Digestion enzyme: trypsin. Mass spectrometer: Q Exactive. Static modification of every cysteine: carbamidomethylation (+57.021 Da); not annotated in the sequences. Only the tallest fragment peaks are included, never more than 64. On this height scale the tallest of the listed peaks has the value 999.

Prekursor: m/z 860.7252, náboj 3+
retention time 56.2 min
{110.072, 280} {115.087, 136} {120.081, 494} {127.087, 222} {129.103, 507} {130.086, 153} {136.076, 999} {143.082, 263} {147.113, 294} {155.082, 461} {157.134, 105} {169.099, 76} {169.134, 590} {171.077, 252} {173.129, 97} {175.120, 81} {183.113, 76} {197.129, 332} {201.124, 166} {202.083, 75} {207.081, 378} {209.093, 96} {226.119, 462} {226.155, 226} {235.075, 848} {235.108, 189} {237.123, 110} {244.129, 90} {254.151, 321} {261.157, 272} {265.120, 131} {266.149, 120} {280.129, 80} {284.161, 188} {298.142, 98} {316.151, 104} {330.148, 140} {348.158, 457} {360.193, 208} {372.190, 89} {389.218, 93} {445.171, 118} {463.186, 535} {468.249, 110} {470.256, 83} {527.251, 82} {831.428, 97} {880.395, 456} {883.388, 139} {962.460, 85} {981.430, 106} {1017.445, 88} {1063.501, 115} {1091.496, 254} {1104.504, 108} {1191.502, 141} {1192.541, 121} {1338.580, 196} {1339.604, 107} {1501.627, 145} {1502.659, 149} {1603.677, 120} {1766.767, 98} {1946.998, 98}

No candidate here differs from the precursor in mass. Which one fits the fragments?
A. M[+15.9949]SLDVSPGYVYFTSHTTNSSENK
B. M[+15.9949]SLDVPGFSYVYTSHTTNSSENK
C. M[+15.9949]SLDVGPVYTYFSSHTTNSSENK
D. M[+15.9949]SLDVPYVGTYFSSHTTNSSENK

M[+15.9949]SLDVGPVYTYFSSHTTNSSENK, candidate C. Counting the matched b and y ions gives 8 for A, 8 for B, 13 for C and 11 for D.

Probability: 99%
Fragment annotation: 110.072: imm. H, 120.081: imm. F, 127.087: int GP-CO, 129.103: y(1)-H2O, 130.086: y(1)-NH3, 136.076: imm. Y, 147.113: y(1), 155.082: int GP, 169.134: int PV-CO, 171.077: b(2)-CH4SO, 173.129: int SL-CO, 183.113: int SL-H2O, 197.129: int PV, 201.124: int SL, 202.083: int NS, 207.081: a(2), 235.075: b(2), 235.108: int FS, 237.123: int YT-CO, 244.129: y(2)-NH3, 254.151: int VGP, 261.157: y(2), 265.120: int YT, 284.161: b(3)-CH4SO, 316.151: int SLD, 330.148: b(3)-H2O, 348.158: b(3), 360.193: int PVY, 372.190: y(3)-H2O, 445.171: b(4)-H2O, 463.186: b(4), 527.251: int VYTY, 880.395: y(8), 883.388: y(15)^2+, 981.430: y(17)^2+, 1017.445: y(9), 1104.504: y(10), 1191.502: y(11), 1338.580: y(12), 1501.627: y(13)